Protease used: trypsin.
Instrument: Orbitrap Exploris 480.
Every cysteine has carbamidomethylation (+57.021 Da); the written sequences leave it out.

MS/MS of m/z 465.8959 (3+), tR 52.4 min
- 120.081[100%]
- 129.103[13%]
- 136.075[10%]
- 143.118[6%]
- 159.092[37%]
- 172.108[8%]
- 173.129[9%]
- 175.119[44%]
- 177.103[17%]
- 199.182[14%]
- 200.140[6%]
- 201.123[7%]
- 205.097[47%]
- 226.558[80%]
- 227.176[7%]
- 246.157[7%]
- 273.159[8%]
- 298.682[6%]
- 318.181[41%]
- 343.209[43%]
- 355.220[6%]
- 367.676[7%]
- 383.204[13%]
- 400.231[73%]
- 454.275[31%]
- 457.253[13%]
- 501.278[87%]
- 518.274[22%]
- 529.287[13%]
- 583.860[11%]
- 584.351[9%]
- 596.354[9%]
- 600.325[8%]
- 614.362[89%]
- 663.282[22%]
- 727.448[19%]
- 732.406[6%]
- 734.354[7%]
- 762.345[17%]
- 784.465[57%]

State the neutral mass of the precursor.
First m/z − 1.00728, then × 3: 1394.666 Da.

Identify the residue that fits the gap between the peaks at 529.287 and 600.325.
The gap comes to 71.038. The residue that fits is alanine (A), residue mass 71.037.

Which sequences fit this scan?
DKM[Oxidation]YELAWPAR
Est. probability: 0.99

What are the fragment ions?
175.119	y1
246.157	y2
343.209	y3
172.108	y3++
529.287	y4
600.325	y5
136.075	Y immonium
159.092	W immonium
Likely interfering peptide: FGLLTPGAR (2+, m/z 466.27): b2 205.097, b3 318.181, y4 400.231, y5 501.278, y6 614.362, y7 727.448, y8 784.465